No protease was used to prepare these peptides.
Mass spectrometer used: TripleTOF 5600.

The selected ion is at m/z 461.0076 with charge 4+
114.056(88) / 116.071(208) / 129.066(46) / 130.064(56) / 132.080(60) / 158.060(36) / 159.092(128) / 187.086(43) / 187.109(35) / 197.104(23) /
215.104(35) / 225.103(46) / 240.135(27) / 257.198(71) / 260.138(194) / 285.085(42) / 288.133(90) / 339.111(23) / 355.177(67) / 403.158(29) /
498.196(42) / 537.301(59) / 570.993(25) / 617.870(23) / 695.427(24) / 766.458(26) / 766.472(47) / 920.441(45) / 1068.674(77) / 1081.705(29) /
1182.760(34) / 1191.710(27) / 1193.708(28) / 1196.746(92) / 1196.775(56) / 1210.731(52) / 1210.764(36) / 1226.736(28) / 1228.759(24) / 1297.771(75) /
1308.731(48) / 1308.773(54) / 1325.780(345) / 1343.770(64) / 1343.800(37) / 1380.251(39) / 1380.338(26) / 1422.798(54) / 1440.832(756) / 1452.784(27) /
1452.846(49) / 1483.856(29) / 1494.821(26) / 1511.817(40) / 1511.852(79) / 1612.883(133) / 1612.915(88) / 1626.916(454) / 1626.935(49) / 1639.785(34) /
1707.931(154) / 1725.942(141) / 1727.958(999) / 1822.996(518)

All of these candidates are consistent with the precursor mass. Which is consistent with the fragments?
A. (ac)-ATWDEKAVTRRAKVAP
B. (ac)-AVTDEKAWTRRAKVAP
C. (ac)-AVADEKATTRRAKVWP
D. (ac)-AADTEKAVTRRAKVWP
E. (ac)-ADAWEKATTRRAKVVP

A
b and y ions matched to peaks: 10 for A, 5 for B, 4 for C, 5 for D and 5 for E.

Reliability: 99%
Fragment assignments:
  116.071 y(1)
  187.109 y(2)
  1068.674 y(10)
  1196.746 y(11)
  1440.832 y(13)
  1626.916 y(14)
  1727.958 y(15)
  114.056 b(1)
  215.104 b(2)
  1725.942 b(15)
  1308.773 y(12)-NH3
  1422.798 y(13)-H2O
  498.196 b(4)-H2O
  1707.931 b(15)-H2O
  260.138 int. TW-CO
  288.133 int. TW
  159.092 imm(W)